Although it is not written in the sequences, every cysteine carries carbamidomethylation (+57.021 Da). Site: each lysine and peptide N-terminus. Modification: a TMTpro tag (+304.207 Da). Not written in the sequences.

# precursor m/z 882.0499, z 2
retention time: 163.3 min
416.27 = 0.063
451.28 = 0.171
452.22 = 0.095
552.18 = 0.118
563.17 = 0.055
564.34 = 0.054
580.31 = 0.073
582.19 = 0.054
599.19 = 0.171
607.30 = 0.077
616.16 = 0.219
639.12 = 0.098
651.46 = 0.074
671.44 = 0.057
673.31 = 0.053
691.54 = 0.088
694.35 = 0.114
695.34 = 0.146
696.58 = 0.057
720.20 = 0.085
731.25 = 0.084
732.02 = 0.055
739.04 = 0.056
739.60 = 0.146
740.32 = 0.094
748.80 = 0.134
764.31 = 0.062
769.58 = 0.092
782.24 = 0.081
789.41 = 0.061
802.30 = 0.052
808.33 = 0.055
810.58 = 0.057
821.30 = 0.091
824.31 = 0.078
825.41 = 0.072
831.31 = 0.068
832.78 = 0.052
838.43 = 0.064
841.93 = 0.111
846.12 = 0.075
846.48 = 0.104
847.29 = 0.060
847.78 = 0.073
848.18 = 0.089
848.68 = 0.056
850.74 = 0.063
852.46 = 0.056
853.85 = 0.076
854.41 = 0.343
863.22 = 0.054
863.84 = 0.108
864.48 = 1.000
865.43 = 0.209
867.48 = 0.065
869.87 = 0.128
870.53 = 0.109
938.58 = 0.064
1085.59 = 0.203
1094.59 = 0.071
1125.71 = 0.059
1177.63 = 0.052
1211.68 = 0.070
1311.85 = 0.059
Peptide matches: {"FLLFSSLVTK": "90%"}
Modified residues: only the fixed ones
Monoisotopic mass: 1762.0890 Da
Explained intensity: 13%
Bonds covered: 7 of 9
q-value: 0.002
Measured neutral mass: 1762.085 Da
Residues whose order the peaks leave open: none
Peak assignments: [(1085.59, "y7"), (451.28, "y1"), (552.18, "y2"), (651.46, "y3"), (1094.59, "b7-H2O"), (1211.68, "b8"), (938.58, "y6"), (764.31, "y4"), (1311.85, "y9")]

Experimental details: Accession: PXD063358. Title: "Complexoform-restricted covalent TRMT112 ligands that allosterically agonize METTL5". The origin of the sample is Homo sapiens. Sample conditions: strain: Ramos; material: cells; extract: streptavidin enrichment of probe-labelled proteins (protein-directed ABPP); method: TMT multiplex, MS3, Orbitrap; multiplexed conditions: DMSO or competitors FWG-1A, FWG-1B, FWG-2A, FWG-2B (50 µM, 3 h) followed by alkyne probes FWG-3A, FWG-3B, FWG-4A, FWG-4B (10 µM, 1 h); fraction: 04. The enzyme used for digestion was trypsin. The fragmentation method was CID. Fragment masses are of low resolution, good to about 0.5 m/z.